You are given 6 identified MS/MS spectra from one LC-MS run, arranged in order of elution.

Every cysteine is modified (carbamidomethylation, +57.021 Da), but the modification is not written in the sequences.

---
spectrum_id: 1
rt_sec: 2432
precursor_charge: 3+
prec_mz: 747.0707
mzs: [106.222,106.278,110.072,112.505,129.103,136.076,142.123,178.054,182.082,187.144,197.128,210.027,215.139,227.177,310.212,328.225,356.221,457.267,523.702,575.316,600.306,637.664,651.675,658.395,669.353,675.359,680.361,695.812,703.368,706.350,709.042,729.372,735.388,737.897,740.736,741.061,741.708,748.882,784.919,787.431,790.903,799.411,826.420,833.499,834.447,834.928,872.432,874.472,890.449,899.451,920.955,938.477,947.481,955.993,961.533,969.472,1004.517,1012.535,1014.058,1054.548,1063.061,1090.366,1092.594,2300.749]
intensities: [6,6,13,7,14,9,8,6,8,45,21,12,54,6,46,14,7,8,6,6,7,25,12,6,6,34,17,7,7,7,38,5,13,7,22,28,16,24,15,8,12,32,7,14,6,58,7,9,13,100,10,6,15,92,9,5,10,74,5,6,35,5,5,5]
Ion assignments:
658.395 y5
787.431 y6 +E
874.472 y7 +S
680.361 y11^2
748.882 y12^2 +H
799.411 y13^2 +T
834.928 y14^2 +A
899.451 y15^2 +E
955.993 y16^2 +L
637.664 y16^3
1012.535 y17^2 +I
675.359 y17^3
1063.061 y18^2 +T
709.042 y18^3
215.139 b2 +IT
328.225 b3 +I
575.316 b10^2
790.903 b14^2
826.420 y14-NH3^2
890.449 y15-H2O^2
947.481 y16-NH3^2
1054.548 y18-NH3^2
197.128 b2-H2O
310.212 b3-H2O
187.144 a2
740.736 precursor-H2O^3
741.061 precursor-NH3^3
227.177 int(IL)
356.221 int(ILE)
457.267 int(TILE)
110.072 imm. H
Assignment: ITILEATHRNQSSENKRQL as its M+1 isotope
Probability: 0.99
Calculated monoisotopic mass: 2237.1876 Da | Protein match: Phosphatidylserine lipase ABHD16A (ABHD16A, O95870)

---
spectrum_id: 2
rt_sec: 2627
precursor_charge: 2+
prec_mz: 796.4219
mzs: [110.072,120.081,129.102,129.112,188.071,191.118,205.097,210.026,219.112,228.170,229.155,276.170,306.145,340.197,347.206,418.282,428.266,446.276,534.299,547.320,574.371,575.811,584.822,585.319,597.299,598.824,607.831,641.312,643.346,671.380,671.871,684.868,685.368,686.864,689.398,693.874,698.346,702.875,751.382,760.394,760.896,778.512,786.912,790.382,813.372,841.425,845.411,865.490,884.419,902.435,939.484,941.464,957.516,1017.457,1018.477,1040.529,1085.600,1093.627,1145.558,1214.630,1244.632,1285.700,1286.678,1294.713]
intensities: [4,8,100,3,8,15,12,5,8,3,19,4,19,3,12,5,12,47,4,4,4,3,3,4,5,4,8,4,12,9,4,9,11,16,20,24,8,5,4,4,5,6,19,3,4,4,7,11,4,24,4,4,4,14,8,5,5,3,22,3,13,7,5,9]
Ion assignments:
205.097 y1 +W
306.145 y2 +T
845.411 y8
902.435 y9 +G
1017.457 y10 +D
1145.558 y11 +K
1244.632 y12 +V
686.864 y13^2 +K
760.394 y14^2 +F
219.112 b2 +AF
347.206 b3 +K
446.276 b4 +V
574.371 b5 +K
689.398 b6 +D
957.516 b10
1085.600 b11 +K
1214.630 b12 +E
607.831 b12^2
1285.700 b13 +A
643.346 b13^2
693.874 b14^2 +T
884.419 y9-H2O
751.382 y14-H2O^2
428.266 b4-H2O
671.380 b6-H2O
534.299 b11-H2O^2
598.824 b12-H2O^2
684.868 b14-H2O^2
685.368 b14-NH3^2
191.118 a2
418.282 a4
786.912 precursor-H2O^2
228.170 int(KV)
276.170 int(FK)
340.197 int(PGGK)
120.081 imm. F
760.896 y14^2+i
Assignment: AFKVKDGPGGKEATW as its M+1 isotope
Probability: 0.99
Calculated monoisotopic mass: 1589.8202 Da | Protein match: Sterol carrier protein 2 (SCP2, P22307)

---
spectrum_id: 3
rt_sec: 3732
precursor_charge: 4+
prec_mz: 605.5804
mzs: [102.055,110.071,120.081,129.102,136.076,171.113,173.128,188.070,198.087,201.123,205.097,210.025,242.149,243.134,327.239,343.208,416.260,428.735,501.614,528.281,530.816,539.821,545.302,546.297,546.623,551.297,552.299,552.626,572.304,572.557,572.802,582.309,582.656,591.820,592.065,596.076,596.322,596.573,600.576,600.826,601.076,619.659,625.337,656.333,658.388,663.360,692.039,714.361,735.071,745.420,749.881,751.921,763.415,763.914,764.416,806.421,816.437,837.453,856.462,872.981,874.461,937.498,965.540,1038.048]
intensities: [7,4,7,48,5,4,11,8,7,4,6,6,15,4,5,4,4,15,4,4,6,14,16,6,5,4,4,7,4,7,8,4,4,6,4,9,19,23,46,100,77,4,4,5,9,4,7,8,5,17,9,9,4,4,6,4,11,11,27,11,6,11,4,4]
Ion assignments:
416.260 y3 +RQL
545.302 y4 +E
658.388 y5 +L
745.420 y6 +S
874.461 y7 +E
751.921 y13^2
501.614 y13^3
816.437 y14^2 +E
872.981 y15^2 +L
937.498 y16^2 +E
625.337 y16^3
692.039 y18^3 +SI
551.297 b10^2
242.149 y2-H2O
243.134 y2-NH3
528.281 y4-NH3
572.304 y10-NH3^2
198.087 b2-H2O
763.415 b14-H2O^2
763.914 b14-NH3^2
600.576 precursor-H2O^4
600.826 precursor-NH3^4
173.128 int(SI-CO)
201.123 int(SI)
343.208 int(SVR)
102.055 imm. E
572.802 y10-NH3^2+i
601.076 precursor-NH3^4+i
764.416 b14-NH3^2+i
Assignment: QSKSIELESVRGTKESLERQL as its M+2 isotope
Probability: 0.98
Calculated monoisotopic mass: 2416.2922 Da | Protein match: Neurofilament medium polypeptide (NEFM, P07197)

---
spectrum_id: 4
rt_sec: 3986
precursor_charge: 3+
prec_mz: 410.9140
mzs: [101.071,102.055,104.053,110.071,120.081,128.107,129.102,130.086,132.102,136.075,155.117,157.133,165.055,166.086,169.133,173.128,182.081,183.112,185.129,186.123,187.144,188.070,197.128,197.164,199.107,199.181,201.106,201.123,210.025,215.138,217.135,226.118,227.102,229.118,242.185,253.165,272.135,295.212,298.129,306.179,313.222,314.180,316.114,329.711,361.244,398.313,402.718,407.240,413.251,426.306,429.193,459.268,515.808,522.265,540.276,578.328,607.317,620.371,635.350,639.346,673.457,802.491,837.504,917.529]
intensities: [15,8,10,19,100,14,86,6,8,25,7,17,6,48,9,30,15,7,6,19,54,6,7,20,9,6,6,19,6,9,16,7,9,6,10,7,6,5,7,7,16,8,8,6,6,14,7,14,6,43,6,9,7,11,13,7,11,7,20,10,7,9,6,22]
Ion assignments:
166.086 y1 +F
578.328 y5
402.718 y7^2 +PE
242.185 b2 +KL
313.222 b3 +A
426.306 b4 +I
295.212 b3-H2O
398.313 a4
314.180 int(GKQ)
413.251 int(GKQV)
540.276 int(PEGKQ)
639.346 int(PEGKQV)
101.071 imm. Q
102.055 imm. E
120.081 imm. F
Assignment: KLAIPEGKQVF as its M+1 isotope
Probability: 0.99
Calculated monoisotopic mass: 1228.7180 Da | Protein match: Apolipoprotein B-100 (APOB, P04114)

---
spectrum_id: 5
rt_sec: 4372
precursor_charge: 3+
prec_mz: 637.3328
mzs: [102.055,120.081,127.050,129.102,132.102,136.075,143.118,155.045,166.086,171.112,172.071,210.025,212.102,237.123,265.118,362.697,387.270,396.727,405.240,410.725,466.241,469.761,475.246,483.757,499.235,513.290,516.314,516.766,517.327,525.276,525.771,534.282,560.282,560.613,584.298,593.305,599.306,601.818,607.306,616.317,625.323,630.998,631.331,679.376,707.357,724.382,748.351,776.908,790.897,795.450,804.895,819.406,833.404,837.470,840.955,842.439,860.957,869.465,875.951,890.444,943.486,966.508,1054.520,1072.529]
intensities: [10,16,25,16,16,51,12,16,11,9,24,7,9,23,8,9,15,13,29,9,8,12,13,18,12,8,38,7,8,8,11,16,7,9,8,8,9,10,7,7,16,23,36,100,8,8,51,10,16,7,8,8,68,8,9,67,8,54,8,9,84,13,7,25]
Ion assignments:
132.102 y1 +L
387.270 y3 +RV
516.314 y4 +E
679.376 y5 +Y
842.439 y6 +Y
943.486 y7 +T
1072.529 y8 +E
593.305 y9^2 +L
776.908 y12^2 +RPN
840.955 y13^2 +K
869.465 y14^2 +G
172.071 b2 +GN
513.290 b5 +GKR
724.382 b7 +PN
362.697 b7^2
837.470 b8 +L
966.508 b9 +E
483.757 b9^2
534.282 b10^2 +T
1054.520 y8-H2O
584.298 y9-H2O^2
860.957 y14-NH3^2
155.045 b2-NH3
707.357 b7-NH3
410.725 b8-NH3^2
475.246 b9-NH3^2
525.276 b10-H2O^2
525.771 b10-NH3^2
607.306 b11-NH3^2
630.998 precursor-H2O^3
631.331 precursor-NH3^3
212.102 int(PN)
237.123 int(TY-CO)
265.118 int(TY)
102.055 imm. E
136.075 imm. Y
Assignment: GNGKRPNLETYYERVL as its M+1 isotope
Probability: 0.99
Calculated monoisotopic mass: 1907.9854 Da | Protein match: Ganglioside-induced differentiation-associated protein 1 (GDAP1, Q8TB36)

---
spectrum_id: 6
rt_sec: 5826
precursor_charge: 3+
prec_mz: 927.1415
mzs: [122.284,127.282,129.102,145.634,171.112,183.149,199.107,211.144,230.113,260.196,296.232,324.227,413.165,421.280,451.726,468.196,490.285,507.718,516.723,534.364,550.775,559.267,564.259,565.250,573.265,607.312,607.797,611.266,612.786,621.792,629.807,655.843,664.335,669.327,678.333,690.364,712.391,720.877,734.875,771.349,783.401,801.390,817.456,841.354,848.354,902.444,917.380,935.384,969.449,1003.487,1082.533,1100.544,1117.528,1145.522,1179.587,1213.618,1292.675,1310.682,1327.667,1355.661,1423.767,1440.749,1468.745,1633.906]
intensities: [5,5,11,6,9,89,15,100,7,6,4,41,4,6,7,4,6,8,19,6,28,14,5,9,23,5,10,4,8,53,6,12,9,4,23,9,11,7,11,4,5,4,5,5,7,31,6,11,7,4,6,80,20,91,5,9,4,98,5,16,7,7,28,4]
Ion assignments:
260.196 y2 +KL
490.285 y4 +TE
690.364 y6 +AE
902.444 y8 +PD
451.726 y8^2
1003.487 y9 +T
1100.544 y10 +P
550.775 y10^2
1213.618 y11 +L
607.312 y11^2
1310.682 y12 +P
655.843 y12^2
1423.767 y13 +L
712.391 y13^2
1633.906 y15 +PI
817.456 y15^2
230.113 b2 +TQ
848.354 b7
935.384 b8 +S
468.196 b8^2
516.723 b9^2 +P
1145.522 b10 +I
573.265 b10^2
621.792 b11^2 +P
1355.661 b12 +I
678.333 b12^2
1468.745 b13 +L
734.875 b13^2
783.401 b14^2 +P
1082.533 y10-H2O
1292.675 y12-H2O
917.380 b8-H2O
507.718 b9-H2O^2
564.259 b10-H2O^2
612.786 b11-H2O^2
669.327 b12-H2O^2
1117.528 a10
1327.667 a12
1440.749 a13
171.112 int(PT-CO)
183.149 int(PI-CO)
199.107 int(PT)
211.144 int(PI)
324.227 int(IPI)
413.165 int(PDAE)
421.280 int(PIPI)
534.364 int(PIPIL)
611.266 int(PTPDAE)
Assignment: TQDSRMESPIPILPLPTPDAETEKL as its M+1 isotope
Probability: 0.99
Calculated monoisotopic mass: 2777.4157 Da | Protein match: Septin-5 (SEPTIN5, Q99719)

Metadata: The specimen is from Homo sapiens. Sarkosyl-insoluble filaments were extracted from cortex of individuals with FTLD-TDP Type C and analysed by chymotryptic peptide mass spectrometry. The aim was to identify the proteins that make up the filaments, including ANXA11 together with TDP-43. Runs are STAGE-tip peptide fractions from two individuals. Experimental condition: material: prefrontal cortex, sarkosyl-insoluble filament extract; clinical group: FTLD-TDP type C; extract: sarkosyl-insoluble, chymotrypsin digest; fraction: 4. Protein cleavage by chymotrypsin. Instrument: Q Exactive Plus (fragmentation by HCD).